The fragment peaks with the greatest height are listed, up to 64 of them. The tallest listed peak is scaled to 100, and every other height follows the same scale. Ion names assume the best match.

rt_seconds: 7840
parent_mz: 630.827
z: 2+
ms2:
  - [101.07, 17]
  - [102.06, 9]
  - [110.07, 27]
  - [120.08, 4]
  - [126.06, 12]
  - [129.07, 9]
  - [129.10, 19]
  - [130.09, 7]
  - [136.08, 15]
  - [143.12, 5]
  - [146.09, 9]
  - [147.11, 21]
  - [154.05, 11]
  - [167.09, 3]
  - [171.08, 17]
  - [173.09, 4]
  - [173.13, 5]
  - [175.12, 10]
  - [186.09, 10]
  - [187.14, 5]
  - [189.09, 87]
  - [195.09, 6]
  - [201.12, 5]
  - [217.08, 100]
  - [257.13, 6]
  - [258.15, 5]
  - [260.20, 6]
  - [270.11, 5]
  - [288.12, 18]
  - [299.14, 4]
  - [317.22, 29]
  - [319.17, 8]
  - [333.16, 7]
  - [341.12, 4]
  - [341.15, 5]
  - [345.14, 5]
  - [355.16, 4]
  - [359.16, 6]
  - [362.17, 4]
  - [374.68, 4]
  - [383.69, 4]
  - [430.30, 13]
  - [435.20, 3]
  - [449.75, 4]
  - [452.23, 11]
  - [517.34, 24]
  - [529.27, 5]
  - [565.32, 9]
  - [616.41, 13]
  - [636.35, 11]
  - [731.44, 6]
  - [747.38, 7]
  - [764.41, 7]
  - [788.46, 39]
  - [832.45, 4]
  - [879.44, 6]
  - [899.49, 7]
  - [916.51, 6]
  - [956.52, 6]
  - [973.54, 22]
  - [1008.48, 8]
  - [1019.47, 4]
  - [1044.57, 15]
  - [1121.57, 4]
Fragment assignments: 217.08 -> b2; 189.09 -> a2; 788.46 -> y8; 317.22 -> y3; 517.34 -> y5; 973.54 -> y10; 147.11 -> y1; 129.10 -> y1-H2O; 288.12 -> b3; 101.07 -> imm. Q; 1044.57 -> y11; 430.30 -> y4; 616.41 -> y6; 186.09 -> GQ internal; 129.07 -> AG internal; 102.06 -> imm. E; 130.09 -> y1-NH3; 899.49 -> y9-NH3; 257.13 -> AGQ internal; 731.44 -> y7; 916.51 -> y9; 359.16 -> GDVS internal; 956.52 -> y10-NH3; 260.20 -> y2; 258.15 -> SIG internal; 345.14 -> b4; 270.11 -> b3-H2O; 173.13 -> SI-CO internal; 201.12 -> SI internal; 449.75 -> y9-H2O(2+)
Likeliest peptide: SEAGQGDVSIGIK - 99%
Monoisotopic mass: 1259.6357 Da; Matched intensity: 67%; Bond coverage: 11 of 12; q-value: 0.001; Precursor neutral mass: 1259.639 Da; Order not fixed by the main ion series: S1-E2

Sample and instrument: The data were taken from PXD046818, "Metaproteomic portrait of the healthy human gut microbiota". Re-analysis of ten public label-free fecal metaproteomics datasets from healthy adults across several countries, aiming to define core and variable gut microbial functions and taxon contributions to metabolic pathways. Results are rank-based or averaged across datasets because preparation and analytical methods differ. Sample details: organism: human gut metagenome; material: feces; clinical group: healthy. Cleaved with trypsin. Fragment spectra were generated by HCD and measured on orbitrap.